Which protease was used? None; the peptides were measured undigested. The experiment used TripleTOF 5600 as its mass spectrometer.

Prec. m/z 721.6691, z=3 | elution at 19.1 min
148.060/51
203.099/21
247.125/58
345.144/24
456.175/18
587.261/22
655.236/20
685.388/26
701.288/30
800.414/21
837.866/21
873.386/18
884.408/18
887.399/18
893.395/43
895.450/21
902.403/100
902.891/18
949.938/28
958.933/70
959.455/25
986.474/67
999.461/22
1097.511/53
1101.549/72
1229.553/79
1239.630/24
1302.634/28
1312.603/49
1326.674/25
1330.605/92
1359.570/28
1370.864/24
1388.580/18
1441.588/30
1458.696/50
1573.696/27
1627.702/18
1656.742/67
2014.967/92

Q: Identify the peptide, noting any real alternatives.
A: LTWQRDGEDQTQDTELVE
Chance of being right: 0.99

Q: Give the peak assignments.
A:
148.060	y1
247.125	y2
345.144	int DQT
685.388	b5
800.414	b6
837.866	b14(2+)
873.386	y15-NH3(2+)
893.395	b15-H2O(2+)
902.403	b15(2+)
949.938	b16-H2O(2+)
958.933	b16(2+)
986.474	b8
999.461	b17-H2O(2+)
1229.553	b10
1312.603	b11-H2O
1330.605	b11
1573.696	b13
1656.742	b14-H2O

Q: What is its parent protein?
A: HLA class I histocompatibility antigen, A alpha chain (HLA-A, P04439), residues 239 to 256; it is shared, with other genes numbering 3.